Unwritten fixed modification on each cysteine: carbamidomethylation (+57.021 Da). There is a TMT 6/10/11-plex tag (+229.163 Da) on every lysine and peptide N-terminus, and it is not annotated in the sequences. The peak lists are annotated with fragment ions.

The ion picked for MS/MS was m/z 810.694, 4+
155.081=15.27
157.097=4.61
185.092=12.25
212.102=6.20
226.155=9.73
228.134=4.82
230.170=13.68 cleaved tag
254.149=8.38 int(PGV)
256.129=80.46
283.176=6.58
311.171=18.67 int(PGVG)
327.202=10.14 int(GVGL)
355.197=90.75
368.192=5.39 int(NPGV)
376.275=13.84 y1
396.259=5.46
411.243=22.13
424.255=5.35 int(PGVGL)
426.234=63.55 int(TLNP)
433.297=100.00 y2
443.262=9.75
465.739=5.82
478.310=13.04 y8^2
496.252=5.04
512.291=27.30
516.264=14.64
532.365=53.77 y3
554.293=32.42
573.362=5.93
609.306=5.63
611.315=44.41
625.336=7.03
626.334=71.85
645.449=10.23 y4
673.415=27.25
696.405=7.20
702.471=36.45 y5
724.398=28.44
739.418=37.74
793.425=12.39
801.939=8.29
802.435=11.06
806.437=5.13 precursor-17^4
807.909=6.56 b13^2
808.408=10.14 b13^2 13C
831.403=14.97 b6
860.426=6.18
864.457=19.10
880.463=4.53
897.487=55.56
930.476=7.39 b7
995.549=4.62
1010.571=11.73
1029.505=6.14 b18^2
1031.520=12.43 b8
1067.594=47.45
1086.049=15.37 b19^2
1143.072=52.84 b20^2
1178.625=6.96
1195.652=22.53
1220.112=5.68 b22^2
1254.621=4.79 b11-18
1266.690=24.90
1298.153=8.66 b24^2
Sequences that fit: {"ETQGGEVTPSGWRPGSTTLNPGVGLVGK": 0.90}
Elemental formula: C136[13C]8H233N37[15N]2O45 | Share of listed intensity explained: 38% | Bond coverage: 13 of 27 | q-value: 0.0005 | Source protein: Alkyl hydroperoxide reductase C (DQK91_16965, A0A6P1ZCI2) | Stretches of unproven order: E1-E6, P9-R13, P14-T18, P21-G22

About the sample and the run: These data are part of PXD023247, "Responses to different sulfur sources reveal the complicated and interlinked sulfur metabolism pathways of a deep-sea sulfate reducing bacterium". Origin (species): Oceanidesulfovibrio marinus. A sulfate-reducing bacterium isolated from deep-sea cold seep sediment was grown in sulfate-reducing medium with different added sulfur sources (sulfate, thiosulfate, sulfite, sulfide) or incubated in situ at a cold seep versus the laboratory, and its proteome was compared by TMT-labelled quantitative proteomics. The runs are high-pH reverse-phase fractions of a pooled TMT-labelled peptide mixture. Recorded for this sample: run type: fraction series; strain: CS1; material: cells. Cleaved with trypsin. Spectra were acquired by HCD fragmentation; the instrument was Q Exactive Plus.